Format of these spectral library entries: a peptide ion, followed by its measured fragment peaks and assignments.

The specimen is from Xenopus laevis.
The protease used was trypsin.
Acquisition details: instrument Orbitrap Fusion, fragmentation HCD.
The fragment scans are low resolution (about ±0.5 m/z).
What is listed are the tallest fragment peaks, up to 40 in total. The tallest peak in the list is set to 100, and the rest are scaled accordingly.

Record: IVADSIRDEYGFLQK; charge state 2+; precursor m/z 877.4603
129.05; 100.00 = y1-H2O | 185.10; 70.31 = a2 | 147.18; 69.20 = y1 | 1366.60; 66.15 = b12 | 1480.61; 64.85 = b13 13C | 258.03; 60.33 | 1479.76; 59.97 = b13 | 1367.65; 54.00 = b12 13C | 1219.55; 52.11 = b11 | 1368.62; 51.53 |
244.15; 51.40 | 961.23; 45.42 | 275.10; 44.12 = y2 | 1220.53; 37.88 = b11 13C | 1452.62; 36.87 | 1481.53; 36.84 | 257.16; 36.65 = y2-H2O | 678.40; 36.16 = y11²⁺ | 813.42; 35.19 | 136.07; 34.37 = imm. Y |
821.42; 34.18 | 130.06; 33.50 | 999.36; 30.82 = y8 | 1064.55; 30.72 | 213.10; 30.69 = b2 | 873.20; 29.63 | 859.17; 27.65 | 388.27; 25.93 = y3 | 1451.71; 24.42 = a13 | 755.34; 24.32 = y6 or b7 |
684.15; 23.90 | 343.13; 23.20 | 445.01; 22.24 | 903.10; 20.68 | 1080.33; 20.03 | 407.11; 19.90 | 245.04; 19.87 | 756.63; 19.57 | 1357.76; 19.48 | 1542.76; 19.44
Estimated probability: 99%